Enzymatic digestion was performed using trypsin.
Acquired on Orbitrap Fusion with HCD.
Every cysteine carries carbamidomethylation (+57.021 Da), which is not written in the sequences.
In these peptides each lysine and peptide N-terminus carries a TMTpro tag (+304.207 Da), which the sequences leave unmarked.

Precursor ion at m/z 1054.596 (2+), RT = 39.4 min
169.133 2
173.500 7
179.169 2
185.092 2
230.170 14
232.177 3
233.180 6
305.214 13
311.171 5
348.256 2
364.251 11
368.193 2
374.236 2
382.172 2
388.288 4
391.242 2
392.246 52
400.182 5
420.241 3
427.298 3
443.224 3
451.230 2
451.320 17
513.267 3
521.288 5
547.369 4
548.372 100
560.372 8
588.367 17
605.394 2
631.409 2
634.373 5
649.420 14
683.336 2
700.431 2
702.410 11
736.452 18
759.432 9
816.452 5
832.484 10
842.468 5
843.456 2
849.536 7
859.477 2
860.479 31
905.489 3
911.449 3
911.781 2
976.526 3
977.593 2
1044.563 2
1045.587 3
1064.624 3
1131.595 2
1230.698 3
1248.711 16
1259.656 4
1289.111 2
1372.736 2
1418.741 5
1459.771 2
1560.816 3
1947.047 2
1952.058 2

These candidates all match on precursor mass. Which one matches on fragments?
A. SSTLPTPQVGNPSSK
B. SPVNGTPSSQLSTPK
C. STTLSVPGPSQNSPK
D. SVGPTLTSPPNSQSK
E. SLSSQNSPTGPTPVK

(B)

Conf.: 0.99
Assigned peaks:
ion	m/z
y2	548.372
b1	392.246
b6	860.479
y4	736.452
y1	451.320
b3	588.367
y9	1248.711
y3	649.420
tag ion	305.214
a1	364.251
b4	702.410
a6	832.484
b5	759.432
a3	560.372
y5	849.536
int. PSSQ	400.182
b6-H2O	842.468
int. PVN	311.171
b10	1259.656
precursor-H2O 2+	1045.587
int. PSSQL	513.267
b13	1560.816
y9-H2O	1230.698
y7	1064.624
b8	1044.563
b11	1372.736
b9	1131.595
b6-NH3	843.456
y6	977.593
b12	1459.771
int. PVNG	368.193
y3-H2O	631.409
int. PS	185.092